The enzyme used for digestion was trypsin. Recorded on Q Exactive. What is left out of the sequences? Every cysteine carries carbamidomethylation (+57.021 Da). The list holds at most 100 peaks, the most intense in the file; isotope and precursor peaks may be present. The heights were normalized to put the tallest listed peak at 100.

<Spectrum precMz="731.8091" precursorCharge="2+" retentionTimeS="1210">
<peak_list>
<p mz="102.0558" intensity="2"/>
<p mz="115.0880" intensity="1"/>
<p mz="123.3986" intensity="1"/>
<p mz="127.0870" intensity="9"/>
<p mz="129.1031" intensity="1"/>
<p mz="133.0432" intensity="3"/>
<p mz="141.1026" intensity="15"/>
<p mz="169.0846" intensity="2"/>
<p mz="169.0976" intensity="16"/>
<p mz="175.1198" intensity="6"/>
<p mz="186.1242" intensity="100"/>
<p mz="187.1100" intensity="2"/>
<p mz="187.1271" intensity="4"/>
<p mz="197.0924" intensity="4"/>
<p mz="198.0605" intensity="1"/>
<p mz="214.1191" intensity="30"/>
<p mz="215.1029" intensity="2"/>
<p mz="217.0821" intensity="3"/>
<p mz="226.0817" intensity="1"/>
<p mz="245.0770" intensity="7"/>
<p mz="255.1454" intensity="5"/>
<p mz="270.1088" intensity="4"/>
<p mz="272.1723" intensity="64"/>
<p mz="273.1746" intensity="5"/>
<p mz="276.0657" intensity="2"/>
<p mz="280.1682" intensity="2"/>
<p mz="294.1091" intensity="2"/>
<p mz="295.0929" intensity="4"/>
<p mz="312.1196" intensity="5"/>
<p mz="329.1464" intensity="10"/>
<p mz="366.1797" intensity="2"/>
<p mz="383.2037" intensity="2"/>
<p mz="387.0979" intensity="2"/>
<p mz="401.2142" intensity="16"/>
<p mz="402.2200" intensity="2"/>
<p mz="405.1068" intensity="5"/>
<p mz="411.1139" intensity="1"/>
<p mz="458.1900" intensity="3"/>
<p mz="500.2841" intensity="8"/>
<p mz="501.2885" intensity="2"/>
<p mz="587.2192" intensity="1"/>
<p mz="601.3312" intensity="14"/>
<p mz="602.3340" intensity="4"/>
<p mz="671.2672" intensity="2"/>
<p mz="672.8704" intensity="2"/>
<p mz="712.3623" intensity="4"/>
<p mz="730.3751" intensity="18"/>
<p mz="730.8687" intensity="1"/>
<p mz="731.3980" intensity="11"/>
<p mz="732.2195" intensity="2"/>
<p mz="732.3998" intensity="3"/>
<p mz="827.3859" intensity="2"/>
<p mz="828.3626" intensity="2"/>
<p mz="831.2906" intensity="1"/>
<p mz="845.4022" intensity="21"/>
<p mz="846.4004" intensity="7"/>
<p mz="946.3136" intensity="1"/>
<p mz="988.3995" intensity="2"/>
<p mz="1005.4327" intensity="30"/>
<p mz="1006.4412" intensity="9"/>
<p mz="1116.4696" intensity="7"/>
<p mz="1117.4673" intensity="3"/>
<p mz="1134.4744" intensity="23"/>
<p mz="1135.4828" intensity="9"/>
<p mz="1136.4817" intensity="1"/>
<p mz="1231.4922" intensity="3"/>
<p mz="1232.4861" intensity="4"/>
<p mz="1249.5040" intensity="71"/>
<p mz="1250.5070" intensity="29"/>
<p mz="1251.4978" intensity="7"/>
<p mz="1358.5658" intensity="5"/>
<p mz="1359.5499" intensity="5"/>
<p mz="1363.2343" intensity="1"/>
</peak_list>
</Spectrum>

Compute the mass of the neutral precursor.
Neutral mass: 1461.604 Da; formula: (m/z − 1.00728) × 2.

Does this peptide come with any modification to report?
No, none to report.

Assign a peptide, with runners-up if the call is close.
NVDECDETVEPR
Confidence in the match: confident

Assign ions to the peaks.
y1: 175.1198
y2: 272.1723
y3: 401.2142
y4: 500.2841
y5: 601.3312
y7: 845.4022
y8: 1005.4327
y9: 1134.4744
y10: 1249.5040
b2: 214.1191
b3: 329.1464
b4: 458.1900
y2-NH3: 255.1454
y3-H2O: 383.2037
y6-H2O: 712.3623
y7-H2O: 827.3859
y8-NH3: 988.3995
y9-H2O: 1116.4696
y10-H2O: 1231.4922
y10-NH3: 1232.4861
b2-NH3: 197.0924
b3-NH3: 312.1196
b8-NH3: 946.3136
a2: 186.1242
internal-VD-CO: 187.1100
internal-VD: 215.1029
internal-DE-CO: 217.0821
internal-DE: 245.0770
internal-CD: 276.0657
internal-DEC-H2O: 387.0979
internal-DEC: 405.1068
Imm-E: 102.0558
Imm-C(cam): 133.0432
a2 iso1: 187.1271
y2 iso1: 273.1746
y3 iso1: 402.2200
y4 iso1: 501.2885
y5 iso1: 602.3340
y7 iso1: 846.4004
y8 iso1: 1006.4412
y9-H2O iso1: 1117.4673
y9 iso1: 1135.4828
y9 iso2: 1136.4817
y10 iso1: 1250.5070

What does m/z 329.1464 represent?
That peak, m/z 329.1464, is b3: the first 3 residues (NVD), charge 1+.

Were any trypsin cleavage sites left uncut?
Count: 0.

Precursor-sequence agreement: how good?
Theoretical m/z = 731.8094, thus error = -0.4 ppm.

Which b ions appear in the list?
b2, b3 and b4.